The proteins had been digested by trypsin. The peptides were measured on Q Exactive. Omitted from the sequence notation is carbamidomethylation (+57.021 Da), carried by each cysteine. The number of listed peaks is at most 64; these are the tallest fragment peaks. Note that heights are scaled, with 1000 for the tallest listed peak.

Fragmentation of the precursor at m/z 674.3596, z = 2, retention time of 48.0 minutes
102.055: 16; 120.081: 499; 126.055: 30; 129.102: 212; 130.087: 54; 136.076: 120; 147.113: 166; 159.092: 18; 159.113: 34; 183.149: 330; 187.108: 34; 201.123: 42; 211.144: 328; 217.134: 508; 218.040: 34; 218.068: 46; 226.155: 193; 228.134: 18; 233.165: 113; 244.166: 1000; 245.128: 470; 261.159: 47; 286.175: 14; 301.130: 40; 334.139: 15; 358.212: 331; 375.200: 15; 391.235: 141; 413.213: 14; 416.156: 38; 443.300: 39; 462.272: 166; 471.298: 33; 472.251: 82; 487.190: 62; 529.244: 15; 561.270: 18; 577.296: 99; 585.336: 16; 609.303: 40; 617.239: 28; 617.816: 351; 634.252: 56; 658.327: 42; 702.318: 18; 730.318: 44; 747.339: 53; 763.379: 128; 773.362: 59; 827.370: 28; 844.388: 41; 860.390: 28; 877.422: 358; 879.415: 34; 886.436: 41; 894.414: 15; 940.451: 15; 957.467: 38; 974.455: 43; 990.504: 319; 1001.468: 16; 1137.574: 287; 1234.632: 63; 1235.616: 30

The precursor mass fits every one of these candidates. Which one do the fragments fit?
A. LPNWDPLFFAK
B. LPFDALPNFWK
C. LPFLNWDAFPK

Selected: C, LPFLNWDAFPK. b and y ions that find a matching peak: 5 for A, 7 for B and 15 for C.

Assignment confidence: 0.99
Explained peaks:
- 120.08: imm. F
- 129.10: y_1-H2O
- 130.09: y_1-NH3
- 147.11: y_1
- 159.09: imm. W
- 183.15: a_2
- 211.14: b_2
- 217.13: internal-PF-CO
- 226.16: y_2-H2O
- 228.13: internal-LN
- 233.17: internal-FL-CO
- 244.17: y_2
- 245.13: internal-PF
- 261.16: internal-FL
- 301.13: internal-NW
- 334.14: internal-DAF
- 358.21: b_3
- 375.20: internal-FLN
- 391.24: y_3
- 416.16: internal-NWD
- 443.30: a_4
- 462.27: y_4
- 471.30: b_4
- 487.19: internal-NWDA
- 529.24: internal-LNWD
- 577.30: y_5
- 585.34: b_5
- 609.30: y_10-NH3^2
- 617.82: y_10^2
- 763.38: y_6
- 773.36: internal-PFLNWD
- 860.39: y_7-NH3
- 877.42: y_7
- 940.45: b_8-NH3
- 990.50: y_8
- 1137.57: y_9
- 1234.63: y_10